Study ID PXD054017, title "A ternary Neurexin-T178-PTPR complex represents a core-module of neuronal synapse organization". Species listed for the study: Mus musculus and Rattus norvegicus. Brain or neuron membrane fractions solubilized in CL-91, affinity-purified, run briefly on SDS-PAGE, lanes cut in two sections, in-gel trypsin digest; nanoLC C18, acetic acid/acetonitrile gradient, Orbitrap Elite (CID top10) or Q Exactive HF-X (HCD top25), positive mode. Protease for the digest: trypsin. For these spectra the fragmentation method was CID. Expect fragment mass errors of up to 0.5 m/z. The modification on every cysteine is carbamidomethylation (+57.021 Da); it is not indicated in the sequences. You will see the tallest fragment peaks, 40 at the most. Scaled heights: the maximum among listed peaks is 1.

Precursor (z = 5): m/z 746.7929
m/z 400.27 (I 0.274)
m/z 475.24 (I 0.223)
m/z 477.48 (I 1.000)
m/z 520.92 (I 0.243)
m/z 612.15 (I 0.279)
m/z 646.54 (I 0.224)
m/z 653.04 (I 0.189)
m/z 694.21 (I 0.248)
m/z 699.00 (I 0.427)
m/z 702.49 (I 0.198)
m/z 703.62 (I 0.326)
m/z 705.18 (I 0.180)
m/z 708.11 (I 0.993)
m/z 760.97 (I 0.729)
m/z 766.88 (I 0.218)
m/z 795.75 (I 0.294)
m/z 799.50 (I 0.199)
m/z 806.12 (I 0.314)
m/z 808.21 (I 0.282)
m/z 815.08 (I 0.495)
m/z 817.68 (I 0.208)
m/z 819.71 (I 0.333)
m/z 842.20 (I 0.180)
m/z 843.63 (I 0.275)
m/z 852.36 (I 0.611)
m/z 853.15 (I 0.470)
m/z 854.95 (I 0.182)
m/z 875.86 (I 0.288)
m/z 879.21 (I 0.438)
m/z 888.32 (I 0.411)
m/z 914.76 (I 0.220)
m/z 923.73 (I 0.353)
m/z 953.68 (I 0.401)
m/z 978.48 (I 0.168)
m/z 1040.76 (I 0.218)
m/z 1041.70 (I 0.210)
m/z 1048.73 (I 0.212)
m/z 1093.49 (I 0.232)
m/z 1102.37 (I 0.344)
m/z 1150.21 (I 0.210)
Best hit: TVYQMALNKLDEILAAAQQTISASESPGPGGLASLGK
Conf.: 90%
Elemental formula: C162H269N43O55S; Monoisotopic mass: 3728.9295 Da; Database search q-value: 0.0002; Neutral mass: 3728.928 Da; Residues the ladder does not order: T1-A6, L7-A15, S22-E25, P27-G28, G30-L32, A33-K37
Peak annotations:
ion	m/z
y11²⁺	477.48
y16²⁺	708.11
b15²⁺	852.36
y18²⁺	815.08
y19²⁺	879.21
b16²⁺	888.32
y11	953.68
b17²⁺	923.73
b20²⁺	1102.37
y9²⁺	400.27
b6	694.21
y12²⁺	520.92
y5	475.24
y12 or y23-H2O²⁺	1040.76
y9	799.50
y8	702.49
y21²⁺ or b18-H2O²⁺	978.48